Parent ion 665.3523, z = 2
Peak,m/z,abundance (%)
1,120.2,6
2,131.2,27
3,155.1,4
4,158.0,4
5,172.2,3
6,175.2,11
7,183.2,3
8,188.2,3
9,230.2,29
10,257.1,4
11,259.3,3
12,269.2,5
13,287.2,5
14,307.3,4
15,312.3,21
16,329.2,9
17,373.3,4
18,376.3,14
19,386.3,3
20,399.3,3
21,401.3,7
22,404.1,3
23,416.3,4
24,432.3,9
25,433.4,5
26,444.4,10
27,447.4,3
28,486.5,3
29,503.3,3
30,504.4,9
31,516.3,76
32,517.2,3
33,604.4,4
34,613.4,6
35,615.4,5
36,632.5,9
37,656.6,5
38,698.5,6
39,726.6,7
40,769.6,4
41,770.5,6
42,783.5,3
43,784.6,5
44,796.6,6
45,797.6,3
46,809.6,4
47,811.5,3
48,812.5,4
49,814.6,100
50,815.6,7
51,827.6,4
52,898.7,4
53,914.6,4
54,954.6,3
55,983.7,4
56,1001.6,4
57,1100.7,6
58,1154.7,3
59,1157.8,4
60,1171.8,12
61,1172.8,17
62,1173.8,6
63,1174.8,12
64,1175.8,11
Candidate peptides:
* (tmt)-GNDPLTSSPGR, probability 99%
Modifications: a TMT 6/10/11-plex tag on the N-terminus
Formula: C52[13C]4H93N16[15N]O20
Calculated mass: 1328.6887 Da
Mass error: +1.0 ppm
Intensity explained: 52%
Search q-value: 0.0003
Species: Homo sapiens
Neutral mass: 1328.690 Da
Stretches of unproven order: P9-G10
Matched peaks: y8 = 814.6; b3 = 516.3; y3-NH3 = 312.3; y1 = 175.2; y3 = 329.2; b5 = 726.6; b2 = 401.3; y8+i = 815.6; b4 = 613.4; a5 = 698.5; y8-H2O = 796.6; b1 = 287.2; b7 = 914.6; b6-H2O = 809.6; a2 = 373.3; b6 = 827.6; b8 = 1001.6; y4 = 416.3; b8-H2O = 983.7; y6 = 604.4; y5 = 503.3; a1 = 259.3; b3+i = 517.2

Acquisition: The sample is from Homo sapiens. Peptides were generated by digestion with trypsin. Tandem mass spectra were obtained on Orbitrap Fusion by means of HCD fragmentation. Low-resolution MS/MS; allow 0.5 m/z on fragment masses.